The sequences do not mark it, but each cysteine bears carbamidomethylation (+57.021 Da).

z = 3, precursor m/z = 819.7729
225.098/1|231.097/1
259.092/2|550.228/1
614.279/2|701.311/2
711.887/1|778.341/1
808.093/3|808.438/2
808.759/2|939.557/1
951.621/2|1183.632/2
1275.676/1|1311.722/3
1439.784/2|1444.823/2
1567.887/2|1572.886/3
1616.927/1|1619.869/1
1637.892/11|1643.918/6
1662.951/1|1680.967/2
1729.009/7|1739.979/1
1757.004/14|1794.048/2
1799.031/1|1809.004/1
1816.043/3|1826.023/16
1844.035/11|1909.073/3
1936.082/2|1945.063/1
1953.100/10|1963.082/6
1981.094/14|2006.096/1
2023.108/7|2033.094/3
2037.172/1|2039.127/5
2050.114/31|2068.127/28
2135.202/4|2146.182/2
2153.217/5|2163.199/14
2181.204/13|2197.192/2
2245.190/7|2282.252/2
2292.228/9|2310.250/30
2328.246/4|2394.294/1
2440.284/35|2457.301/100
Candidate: RVLARINKHNNQQALSHSIEE (prob. 99%)
Monoisotopic mass: 2456.2997 Da | Precursor mass error: -1.1 ppm | Explained intensity: 73% | Source protein: E3 ubiquitin-protein ligase RING2 (RNF2, Q99496) | Order not shown by the fragments: R1-K8, H9-Q12
Annotated peaks:
225.098/1 (int SH)|231.097/1 (unknown)
259.092/2 (y(2)-H2O)|550.228/1 (unknown)
614.279/2 (y(5))|701.311/2 (y(6))
711.887/1 (unknown)|778.341/1 (unknown)
808.093/3 (unknown)|808.438/2 (unknown)
808.759/2 (unknown)|939.557/1 (unknown)
951.621/2 (b(8))|1183.632/2 (unknown)
1275.676/1 (unknown)|1311.722/3 (unknown)
1439.784/2 (unknown)|1444.823/2 (b(12))
1567.887/2 (unknown)|1572.886/3 (b(13))
1616.927/1 (unknown)|1619.869/1 (unknown)
1637.892/11 (unknown)|1643.918/6 (b(14))
1662.951/1 (unknown)|1680.967/2 (unknown)
1729.009/7 (a(15))|1739.979/1 (b(15)-NH3)
1757.004/14 (b(15))|1794.048/2 (unknown)
1799.031/1 (unknown)|1809.004/1 (unknown)
1816.043/3 (a(16))|1826.023/16 (b(16)-H2O)
1844.035/11 (b(16))|1909.073/3 (unknown)
1936.082/2 (unknown)|1945.063/1 (unknown)
1953.100/10 (a(17))|1963.082/6 (b(17)-H2O)
1981.094/14 (b(17))|2006.096/1 (unknown)
2023.108/7 (unknown)|2033.094/3 (unknown)
2037.172/1 (unknown)|2039.127/5 (unknown)
2050.114/31 (b(18)-H2O)|2068.127/28 (b(18))
2135.202/4 (unknown)|2146.182/2 (unknown)
2153.217/5 (a(19))|2163.199/14 (b(19)-H2O)
2181.204/13 (b(19))|2197.192/2 (unknown)
2245.190/7 (unknown)|2282.252/2 (a(20))
2292.228/9 (b(20)-H2O)|2310.250/30 (b(20))
2328.246/4 (unknown)|2394.294/1 (unknown)
2440.284/35 (unknown)|2457.301/100 (p)

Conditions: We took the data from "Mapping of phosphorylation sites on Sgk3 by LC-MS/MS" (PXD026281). The sample was taken from Homo sapiens. The sample: strain: HEK 293T cells (expression host); material: purified recombinant Sgk3 protein; extract: GluC digest. The protease here was Glu-C. The peptides were measured on Q Exactive. Note that fragments of known charge are reported as if singly charged.